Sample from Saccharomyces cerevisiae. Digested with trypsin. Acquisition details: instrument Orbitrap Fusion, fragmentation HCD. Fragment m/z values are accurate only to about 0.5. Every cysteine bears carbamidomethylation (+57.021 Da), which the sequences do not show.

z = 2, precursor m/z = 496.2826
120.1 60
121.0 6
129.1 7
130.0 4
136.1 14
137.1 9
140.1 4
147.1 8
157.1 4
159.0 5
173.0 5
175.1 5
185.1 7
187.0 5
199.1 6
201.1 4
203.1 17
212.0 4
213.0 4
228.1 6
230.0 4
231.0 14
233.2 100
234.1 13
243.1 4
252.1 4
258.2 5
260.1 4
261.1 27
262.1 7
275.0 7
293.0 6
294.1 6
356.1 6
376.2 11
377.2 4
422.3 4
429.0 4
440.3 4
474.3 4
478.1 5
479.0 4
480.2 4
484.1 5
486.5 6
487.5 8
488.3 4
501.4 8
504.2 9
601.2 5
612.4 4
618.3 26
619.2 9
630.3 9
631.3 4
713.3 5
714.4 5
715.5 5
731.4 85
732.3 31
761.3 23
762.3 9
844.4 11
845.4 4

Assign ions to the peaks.
y1 at 147.1; y2 at 275.0; y3 at 376.2; y4 at 504.2; y5 at 618.3; y6 at 731.4; y7 at 844.4; b2 at 261.1; b7 at 845.4; y1-H2O at 129.1; y2-NH3 at 258.2; y6-H2O at 713.3; b2-H2O at 243.1; b3-H2O at 356.1; a2 at 233.2; y3 13C at 377.2; y5 13C at 619.2; y6 13C at 732.3

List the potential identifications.
1. FILNQTQK [very high, 99%]